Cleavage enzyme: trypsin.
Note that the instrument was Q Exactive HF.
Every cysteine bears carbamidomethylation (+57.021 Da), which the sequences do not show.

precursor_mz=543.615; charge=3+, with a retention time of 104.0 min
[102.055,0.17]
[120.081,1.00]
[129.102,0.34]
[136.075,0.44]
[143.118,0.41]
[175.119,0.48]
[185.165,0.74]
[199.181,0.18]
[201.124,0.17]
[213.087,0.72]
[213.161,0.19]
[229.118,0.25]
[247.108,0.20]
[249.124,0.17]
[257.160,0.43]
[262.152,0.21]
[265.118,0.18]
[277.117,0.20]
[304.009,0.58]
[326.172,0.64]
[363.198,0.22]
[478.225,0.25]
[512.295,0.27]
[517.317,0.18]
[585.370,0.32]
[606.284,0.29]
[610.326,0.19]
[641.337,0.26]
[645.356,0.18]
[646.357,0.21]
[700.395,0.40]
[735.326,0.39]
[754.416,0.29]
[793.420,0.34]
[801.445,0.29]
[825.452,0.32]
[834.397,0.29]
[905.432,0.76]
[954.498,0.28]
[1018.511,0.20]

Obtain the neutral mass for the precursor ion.
Applying (m/z − 1.00728) × 3 yields 1627.823 Da.

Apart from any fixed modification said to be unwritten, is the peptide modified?
Nope.

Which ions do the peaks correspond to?
mz,ion
120.08,immonium F
185.17,a2
175.12,y1
825.45,y7
754.42,y6
954.50,y8
512.30,y4
641.34,y5
262.15,y2
213.16,b2
102.06,immonium E

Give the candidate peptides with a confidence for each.
IVEGFEEALEHISR
ID confidence: very strong

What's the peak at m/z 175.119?
The ion y1 gives the peak at m/z 175.119; it corresponds to the last residue (R), charge 1+.

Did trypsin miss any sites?
Zero.

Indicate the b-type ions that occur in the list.
b2.

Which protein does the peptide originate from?
Gamma-glutamyl phosphate reductase (proA, A0AAI8QHW0), residues 318 to 331.